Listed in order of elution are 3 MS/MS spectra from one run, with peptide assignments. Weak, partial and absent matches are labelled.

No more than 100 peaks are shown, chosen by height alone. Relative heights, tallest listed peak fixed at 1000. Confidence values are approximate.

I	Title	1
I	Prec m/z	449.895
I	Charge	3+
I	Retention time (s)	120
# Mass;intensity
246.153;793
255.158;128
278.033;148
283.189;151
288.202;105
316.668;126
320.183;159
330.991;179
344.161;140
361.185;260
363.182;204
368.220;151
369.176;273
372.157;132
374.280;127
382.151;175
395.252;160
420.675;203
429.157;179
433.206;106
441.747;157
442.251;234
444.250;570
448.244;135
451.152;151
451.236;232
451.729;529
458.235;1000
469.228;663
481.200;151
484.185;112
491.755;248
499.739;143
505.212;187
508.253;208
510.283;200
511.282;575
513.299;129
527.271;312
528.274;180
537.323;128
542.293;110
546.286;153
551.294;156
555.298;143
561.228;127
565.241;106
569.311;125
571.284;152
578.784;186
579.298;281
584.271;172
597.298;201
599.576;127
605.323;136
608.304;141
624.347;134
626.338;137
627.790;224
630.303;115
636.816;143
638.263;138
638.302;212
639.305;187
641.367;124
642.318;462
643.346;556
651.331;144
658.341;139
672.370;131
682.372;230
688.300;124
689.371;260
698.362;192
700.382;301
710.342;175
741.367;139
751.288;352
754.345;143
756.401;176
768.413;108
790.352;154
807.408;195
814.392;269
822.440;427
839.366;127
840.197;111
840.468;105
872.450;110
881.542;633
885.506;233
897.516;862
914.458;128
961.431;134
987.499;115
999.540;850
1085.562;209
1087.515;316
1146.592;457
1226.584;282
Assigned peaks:
246.153	y2
344.161	y3-NH3
361.185	y3
458.235	y4
491.755	y9-NH3(2+)
569.311	y5-NH3
578.784	b11-NH3(2+)
626.338	y6-NH3
630.303	b5-H2O
643.346	y6
682.372	y7-H2O
688.300	b6-NH3
700.382	y7
872.450	b8-H2O
885.506	y8
987.499	b9
999.540	y9
1146.592	y10
Top hit: SNFNK[+57.0215]GGKPDAR
Conf.: 0.25
Other possibilities: [+57.0215]-SNFNKGGKPDAR - 0.15; SNFNKGGK[+57.0215]PDAR - 0.10
The doubt is over which residue is modified.

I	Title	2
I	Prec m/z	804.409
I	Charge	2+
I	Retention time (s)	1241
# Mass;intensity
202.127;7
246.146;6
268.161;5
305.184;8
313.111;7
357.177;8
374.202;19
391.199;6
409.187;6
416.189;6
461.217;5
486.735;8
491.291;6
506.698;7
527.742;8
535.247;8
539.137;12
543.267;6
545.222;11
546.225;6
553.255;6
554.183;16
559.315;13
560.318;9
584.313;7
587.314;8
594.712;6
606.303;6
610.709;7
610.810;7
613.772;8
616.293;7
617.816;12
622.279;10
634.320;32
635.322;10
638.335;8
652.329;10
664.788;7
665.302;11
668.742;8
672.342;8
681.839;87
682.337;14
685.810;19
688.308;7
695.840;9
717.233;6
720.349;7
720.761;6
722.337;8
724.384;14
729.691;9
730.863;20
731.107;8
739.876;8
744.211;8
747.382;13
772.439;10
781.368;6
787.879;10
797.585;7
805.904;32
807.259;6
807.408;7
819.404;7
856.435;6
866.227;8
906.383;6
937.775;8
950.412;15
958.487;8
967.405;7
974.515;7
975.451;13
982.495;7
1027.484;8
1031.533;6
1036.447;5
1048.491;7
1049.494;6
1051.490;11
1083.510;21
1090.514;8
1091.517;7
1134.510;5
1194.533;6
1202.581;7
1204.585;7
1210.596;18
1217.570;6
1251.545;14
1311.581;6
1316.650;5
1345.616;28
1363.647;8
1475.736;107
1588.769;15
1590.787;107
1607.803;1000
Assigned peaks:
246.146	y2
357.177	y3-NH3
374.202	y3
559.315	y4
560.318	y4 isotope
617.816	b10(2+)
634.320	b5
635.322	b5 isotope
681.839	b11(2+)
682.337	b11(2+) isotope
772.439	y6
950.412	b8
1202.581	y10
1217.570	b10-NH3
1316.650	y11
1345.616	b11-NH3
1475.736	b12
1607.803	prec
Top hit: KYNIDDSNVK[+57.0215]QLN
Conf.: 0.90
Other possibilities: none

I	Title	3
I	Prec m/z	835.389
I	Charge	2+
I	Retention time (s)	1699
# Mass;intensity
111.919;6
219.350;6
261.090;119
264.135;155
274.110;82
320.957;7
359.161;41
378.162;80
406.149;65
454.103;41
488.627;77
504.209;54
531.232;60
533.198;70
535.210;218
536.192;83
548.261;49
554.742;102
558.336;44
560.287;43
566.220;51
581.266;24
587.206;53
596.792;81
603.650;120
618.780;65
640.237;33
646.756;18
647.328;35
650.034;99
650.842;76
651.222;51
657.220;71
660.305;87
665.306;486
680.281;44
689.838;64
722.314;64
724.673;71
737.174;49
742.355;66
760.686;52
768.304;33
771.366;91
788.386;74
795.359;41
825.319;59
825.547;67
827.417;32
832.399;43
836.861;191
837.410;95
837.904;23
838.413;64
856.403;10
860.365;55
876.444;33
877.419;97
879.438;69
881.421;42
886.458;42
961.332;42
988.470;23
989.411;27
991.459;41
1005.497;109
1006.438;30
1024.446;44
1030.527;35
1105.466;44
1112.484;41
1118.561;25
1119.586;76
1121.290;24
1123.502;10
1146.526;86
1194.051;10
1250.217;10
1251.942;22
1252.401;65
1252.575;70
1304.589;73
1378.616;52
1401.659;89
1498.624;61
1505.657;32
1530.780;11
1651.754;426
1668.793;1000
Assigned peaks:
264.135	a2
406.149	b3-NH3
531.232	y5-NH3
548.261	y5
647.328	y6
665.306	b5
689.838	y12(2+)
771.366	y13(2+)
877.419	y8
988.470	y9-NH3
1005.497	y9
1006.438	b8-NH3
1105.466	b9-NH3
1118.561	y10
1304.589	b11-NH3
1505.657	b13-H2O
Top hit: QYMEIQTEVQAN[+0.9840]SK
Conf.: 0.25
Other possibilities: QYMEIQTEVQ[+0.9840]ANSK - 0.05
The doubt is over which residue is modified.

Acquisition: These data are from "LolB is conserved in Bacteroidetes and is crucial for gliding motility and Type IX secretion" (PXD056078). The sample analysed here came from Flavobacterium johnsoniae. Digestion: trypsin. MS/MS acquired on timsTOF Pro.